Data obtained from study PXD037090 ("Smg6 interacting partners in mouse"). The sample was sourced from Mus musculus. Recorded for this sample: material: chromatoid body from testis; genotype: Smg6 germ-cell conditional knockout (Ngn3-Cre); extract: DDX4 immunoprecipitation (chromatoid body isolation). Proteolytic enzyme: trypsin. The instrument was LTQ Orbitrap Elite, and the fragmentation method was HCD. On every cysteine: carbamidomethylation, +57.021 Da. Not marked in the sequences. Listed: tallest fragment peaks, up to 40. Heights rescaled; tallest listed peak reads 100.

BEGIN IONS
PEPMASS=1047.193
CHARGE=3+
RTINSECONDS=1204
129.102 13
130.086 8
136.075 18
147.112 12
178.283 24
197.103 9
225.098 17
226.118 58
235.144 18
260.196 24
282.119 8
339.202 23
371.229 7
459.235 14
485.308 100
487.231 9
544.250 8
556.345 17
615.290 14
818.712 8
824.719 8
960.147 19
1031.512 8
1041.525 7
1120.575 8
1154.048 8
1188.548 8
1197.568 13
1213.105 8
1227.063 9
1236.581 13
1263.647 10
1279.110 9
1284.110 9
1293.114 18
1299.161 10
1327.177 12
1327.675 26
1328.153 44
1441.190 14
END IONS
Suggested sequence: YVSHGATGKGNDQVRFELTCYSLAPQIK
Match confidence: high
PTMs: only the fixed ones | Theoretical neutral mass: 3138.5557 Da | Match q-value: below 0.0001 | Source protein: Argininosuccinate synthase (Ass1, P16460) | Position in protein: 113-140 | Neutral mass: 3138.557 Da | Order not fixed by the main ion series: Y1-H4, T7-L23, P25-Q26
What each peak is: 129.102: y1-H2O, 130.086: y1-NH3, 136.075: Imm-Y, 147.112: y1, 197.103: SH-CO internal, 225.098: SH internal, 226.118: PQ internal, 235.144: a2, 260.196: y2, 282.119: SHG internal, 339.202: PQI internal, 371.229: y3-NH3, 459.235: a4, 485.308: y4, 487.231: b4, 544.250: b5, 556.345: y5, 615.290: b6, 1041.525: precursor-NH3+++, 1227.063: b22-H2O++, 1284.110: b23-NH3++, 1327.177: y24++, 1327.675: y24++ isotope